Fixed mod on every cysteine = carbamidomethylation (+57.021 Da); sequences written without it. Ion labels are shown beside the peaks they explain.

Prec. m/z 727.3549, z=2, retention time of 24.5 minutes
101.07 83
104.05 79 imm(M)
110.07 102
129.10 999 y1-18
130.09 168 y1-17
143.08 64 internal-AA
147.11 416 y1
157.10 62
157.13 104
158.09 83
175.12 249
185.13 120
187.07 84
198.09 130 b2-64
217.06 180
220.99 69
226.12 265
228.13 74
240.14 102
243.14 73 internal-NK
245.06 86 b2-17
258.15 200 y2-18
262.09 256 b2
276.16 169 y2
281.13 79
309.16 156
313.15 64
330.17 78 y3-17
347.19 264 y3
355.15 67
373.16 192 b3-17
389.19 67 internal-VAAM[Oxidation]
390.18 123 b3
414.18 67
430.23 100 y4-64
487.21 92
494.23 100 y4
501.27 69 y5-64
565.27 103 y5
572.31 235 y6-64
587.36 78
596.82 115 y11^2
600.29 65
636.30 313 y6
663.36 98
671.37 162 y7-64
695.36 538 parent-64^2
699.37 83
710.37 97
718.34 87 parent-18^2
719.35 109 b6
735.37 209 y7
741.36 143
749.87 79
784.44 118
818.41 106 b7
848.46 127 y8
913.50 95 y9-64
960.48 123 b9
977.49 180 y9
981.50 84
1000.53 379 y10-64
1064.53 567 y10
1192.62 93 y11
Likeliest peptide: M[Oxidation]NKSELVAAM[Oxidation]AEK, 99%
Modifications: oxidation on M1 and oxidation on M10; Formula: C59H104N16O22S2; Mass error: -0.0 ppm; Cleavages seen: 11 of 12; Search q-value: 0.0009; Precursor neutral mass: 1452.695 Da; Stretches of unproven order: M1-N2

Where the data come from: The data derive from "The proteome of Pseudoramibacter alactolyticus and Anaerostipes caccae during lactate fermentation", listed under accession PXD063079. Species listed for the study: Anaerostipes caccae and Pseudoramibacter alactolyticus. Recorded for this sample: material: cells; time: mid-exponential phase. Proteins were proteolysed with trypsin. The instrument in this experiment was Q Exactive; ions were fragmented by HCD.